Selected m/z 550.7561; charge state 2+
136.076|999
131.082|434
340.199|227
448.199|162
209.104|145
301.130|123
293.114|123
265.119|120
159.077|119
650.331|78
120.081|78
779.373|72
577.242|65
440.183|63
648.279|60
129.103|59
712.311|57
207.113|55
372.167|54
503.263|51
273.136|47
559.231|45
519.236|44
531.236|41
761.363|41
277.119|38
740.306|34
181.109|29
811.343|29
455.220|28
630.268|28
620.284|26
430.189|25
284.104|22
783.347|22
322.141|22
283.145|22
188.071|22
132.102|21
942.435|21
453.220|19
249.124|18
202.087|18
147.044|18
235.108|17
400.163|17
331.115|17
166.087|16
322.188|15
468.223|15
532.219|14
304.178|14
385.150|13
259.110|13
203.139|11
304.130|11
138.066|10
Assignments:
y1 +L 132.102
y2 +A 203.139
y3 +H 340.199
y4 +Y 503.263
y5 +F 650.331
y6 +E 779.373
y7 +Y 942.435
b2 +SA 159.077
b3 +Y 322.141
y3-H2O 322.188
y6-H2O 761.363
b3-H2O 304.130
a2 131.082
internal HA-CO 181.109
internal AY-CO 207.113
internal HA 209.104
internal AY 235.108
internal EF-CO 249.124
internal EF-H2O 259.110
internal YE-CO 265.119
internal YH-CO 273.136
internal EF 277.119
internal YE 293.114
internal YH 301.130
internal YHA 372.167
internal YEF 440.183
internal FYH 448.199
internal FYHA 519.236
internal EFYH 577.242
imm F 120.081
imm Y 136.076
Peptide call: SAYEFYHAL (confidence 0.99)
Modifications: none; Chemical formula: C53H69N11O15; Mass error: +0.2 ppm; Share of listed intensity explained: 83%; Backbone bonds with an ion: 7 of 8; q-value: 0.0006; Protein match: Endothelial PAS domain-containing protein 1 (EPAS1, Q99814); Organism: Homo sapiens

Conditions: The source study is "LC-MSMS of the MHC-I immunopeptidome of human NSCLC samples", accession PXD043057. In terms of species, the sample is from Homo sapiens. The peptides under study were measured in the absence of a protease digestion step. Instrument: orbitrap.